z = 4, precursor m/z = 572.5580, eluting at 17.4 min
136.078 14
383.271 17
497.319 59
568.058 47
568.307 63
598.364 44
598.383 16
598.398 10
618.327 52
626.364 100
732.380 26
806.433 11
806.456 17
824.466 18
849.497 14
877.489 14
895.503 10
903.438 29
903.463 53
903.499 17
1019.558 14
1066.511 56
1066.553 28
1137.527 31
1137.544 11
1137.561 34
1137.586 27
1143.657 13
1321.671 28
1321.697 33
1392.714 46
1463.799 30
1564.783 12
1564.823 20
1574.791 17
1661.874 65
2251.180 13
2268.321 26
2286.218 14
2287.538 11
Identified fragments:
ion	m/z
y5	618.327
y8	903.463
y9	1066.511
y10	1137.561
y12	1321.671
y13	1392.714
y14++	732.380
y15	1564.783
y16	1661.874
b3	383.271
b4	497.319
b5	626.364
b7	824.466
b8	895.503
b7-H2O	806.456
b8-H2O	877.489
b10-H2O	1019.558
prec-H2O++++	568.058
prec-NH3++++	568.307
immonium Y	136.078
Proposed sequence: RIINEPTAAAIAYGLDKREGE [very high, 99%]
Formula: C99H163N29O33
Calculated mass: 2286.1968 Da
Matched intensity: 64%
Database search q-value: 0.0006
Protein match: Endoplasmic reticulum chaperone BiP (HSPA5, P11021)
Protein positions: 197-217
Species: Homo sapiens
Order taken from the database: R1-I3, A10-I11, G14-D16, K17-E21

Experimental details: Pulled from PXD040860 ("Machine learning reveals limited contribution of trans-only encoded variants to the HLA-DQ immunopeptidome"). The sample was obtained from Homo sapiens. Sample conditions: run type: fraction series; strain: IHW09090; material: HLA-homozygous B lymphoblastoid cells; medium: RPMI with 15% fetal bovine serum and sodium pyruvate; extract: HLA-DQ-bound peptides (SPVL3 antibody affinity eluate); fraction: RP-HPLC fraction 22. No protease digestion was performed before the peptides were measured. Note that the instrument was TripleTOF 5600.